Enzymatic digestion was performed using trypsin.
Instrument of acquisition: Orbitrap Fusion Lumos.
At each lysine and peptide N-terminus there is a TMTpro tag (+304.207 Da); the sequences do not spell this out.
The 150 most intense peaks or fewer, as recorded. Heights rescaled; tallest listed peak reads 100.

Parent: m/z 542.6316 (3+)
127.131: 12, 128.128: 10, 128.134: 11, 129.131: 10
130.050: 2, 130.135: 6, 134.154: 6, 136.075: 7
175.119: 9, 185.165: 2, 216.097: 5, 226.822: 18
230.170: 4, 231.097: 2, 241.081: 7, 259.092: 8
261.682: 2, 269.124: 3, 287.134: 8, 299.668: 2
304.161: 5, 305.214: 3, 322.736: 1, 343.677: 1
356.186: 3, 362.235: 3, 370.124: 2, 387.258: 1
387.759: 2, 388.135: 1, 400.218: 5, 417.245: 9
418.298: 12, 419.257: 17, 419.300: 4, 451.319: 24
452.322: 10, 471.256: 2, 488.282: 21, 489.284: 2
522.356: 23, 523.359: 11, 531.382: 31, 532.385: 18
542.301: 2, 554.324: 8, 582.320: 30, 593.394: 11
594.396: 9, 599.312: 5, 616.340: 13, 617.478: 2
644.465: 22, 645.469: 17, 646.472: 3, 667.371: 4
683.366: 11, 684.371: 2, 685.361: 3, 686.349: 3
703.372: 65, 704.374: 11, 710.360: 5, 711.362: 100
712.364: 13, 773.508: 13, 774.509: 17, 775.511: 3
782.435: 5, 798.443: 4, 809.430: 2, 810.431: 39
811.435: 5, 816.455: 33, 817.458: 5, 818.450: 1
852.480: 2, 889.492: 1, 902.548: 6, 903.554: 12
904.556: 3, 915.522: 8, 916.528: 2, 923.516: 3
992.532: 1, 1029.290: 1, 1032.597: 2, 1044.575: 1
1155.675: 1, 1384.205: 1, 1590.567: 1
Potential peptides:
- GGYEVLSQALER	99%
Formula: C65[13C]7H117N17[15N]2O23
Error: -1.0 ppm
Share of listed intensity explained: 61%
Bonds covered: 11 of 11
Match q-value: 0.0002
Fragment matches: tag reporter (127.13) | tag reporter (128.13) | tag reporter (128.13) | tag reporter (129.13) | tag reporter (130.14) | tag reporter (134.15) | Y immonium (136.08) | y1 (175.12) | internal SQ (216.10) | y2-NH3 (287.13) | y5-H2O++ (299.67) | y2 (304.16) | tag ion (305.21) | y6-NH3++ (343.68) | b1 (362.24) | y3-NH3 (400.22) | y3 (417.25) | b2 (419.26) | y4-NH3 (471.26) | y4 (488.28) | y4 isotope (489.28) | a3 (554.32) | b3 (582.32) | y5-NH3 (599.31) | y5 (616.34) | a4 (683.37) | a4 isotope (684.37) | y6-H2O (685.36) | y6-NH3 (686.35) | y6 (703.37) | y6 isotope (704.37) | b4 (711.36) | b4 isotope (712.36) | a5 (782.44) | y7-H2O (798.44) | b5 (810.43) | b5 isotope (811.44) | y7 (816.46) | y7 isotope (817.46) | y8 (915.52) | y8 isotope (916.53) | b6 (923.52) | b7-H2O (992.53) | y9 (1044.58)
Probably mixed in: LLIEEEAAK, 3+, precursor 542.00. Ions: y1 (451.32) | y2 (522.36) | b2 (531.38) | y3 (593.39) | b3 (644.47) | b4 (773.51) | b5 (902.55)